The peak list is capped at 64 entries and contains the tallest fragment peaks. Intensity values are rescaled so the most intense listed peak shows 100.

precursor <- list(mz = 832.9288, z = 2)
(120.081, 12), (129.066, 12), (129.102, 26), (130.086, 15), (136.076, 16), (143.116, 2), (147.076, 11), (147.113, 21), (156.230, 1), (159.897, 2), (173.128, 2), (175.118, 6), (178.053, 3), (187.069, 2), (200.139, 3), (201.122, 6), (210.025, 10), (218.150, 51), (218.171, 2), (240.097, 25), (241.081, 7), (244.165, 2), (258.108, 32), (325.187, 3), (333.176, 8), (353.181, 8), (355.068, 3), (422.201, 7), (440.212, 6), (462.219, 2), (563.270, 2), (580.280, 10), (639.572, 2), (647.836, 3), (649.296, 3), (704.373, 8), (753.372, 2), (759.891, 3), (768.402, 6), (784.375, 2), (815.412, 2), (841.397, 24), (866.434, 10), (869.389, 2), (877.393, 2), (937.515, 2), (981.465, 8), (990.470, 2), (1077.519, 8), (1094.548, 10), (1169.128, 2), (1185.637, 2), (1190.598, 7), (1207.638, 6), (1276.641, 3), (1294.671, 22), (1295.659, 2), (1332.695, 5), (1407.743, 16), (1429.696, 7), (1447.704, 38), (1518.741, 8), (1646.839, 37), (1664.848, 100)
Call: EQLSLLDRFTEDAK (confidence 99%)
Formula: C72H117N19O26; Precursor mass error: +0.8 ppm; Bonds covered: 12 of 13; Species: Homo sapiens; Order not fixed by the main ion series: R8-F9
What each peak is:
(120.081, 12) F immonium, (129.066, 12) unassigned, (129.102, 26) y1-H2O, (130.086, 15) y1-NH3, (136.076, 16) unassigned, (143.116, 2) unassigned, (147.076, 11) unassigned, (147.113, 21) y1, (156.230, 1) unassigned, (159.897, 2) unassigned, (173.128, 2) unassigned, (175.118, 6) unassigned, (178.053, 3) unassigned, (187.069, 2) unassigned, (200.139, 3) y2-H2O, (201.122, 6) y2-NH3, (210.025, 10) unassigned, (218.150, 51) y2, (218.171, 2) unassigned, (240.097, 25) b2-H2O, (241.081, 7) b2-NH3, (244.165, 2) unassigned, (258.108, 32) b2, (325.187, 3) unassigned, (333.176, 8) y3, (353.181, 8) b3-H2O, (355.068, 3) unassigned, (422.201, 7) unassigned, (440.212, 6) b4-H2O, (462.219, 2) y4, (563.270, 2) y5, (580.280, 10) unassigned, (639.572, 2) unassigned, (647.836, 3) y11++, (649.296, 3) unassigned, (704.373, 8) y12++, (753.372, 2) unassigned, (759.891, 3) y13-NH3++, (768.402, 6) y13++, (784.375, 2) unassigned, (815.412, 2) unassigned, (841.397, 24) unassigned, (866.434, 10) y7, (869.389, 2) unassigned, (877.393, 2) unassigned, (937.515, 2) b8-H2O, (981.465, 8) y8, (990.470, 2) unassigned, (1077.519, 8) y9-NH3, (1094.548, 10) y9, (1169.128, 2) unassigned, (1185.637, 2) b10-H2O, (1190.598, 7) y10-NH3, (1207.638, 6) y10, (1276.641, 3) y11-H2O, (1294.671, 22) y11, (1295.659, 2) unassigned, (1332.695, 5) b11, (1407.743, 16) y12, (1429.696, 7) b12-H2O, (1447.704, 38) b12, (1518.741, 8) b13, (1646.839, 37) unassigned, (1664.848, 100) parent

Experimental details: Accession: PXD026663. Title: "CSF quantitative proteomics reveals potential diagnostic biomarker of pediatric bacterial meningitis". Species of origin: Homo sapiens. Sample details: material: cerebrospinal fluid. Digestion protease: trypsin. Source instrument: Q Exactive. These are deconvoluted peaks, so an ion of higher charge, the precursor included, can appear at its 1+ m/z.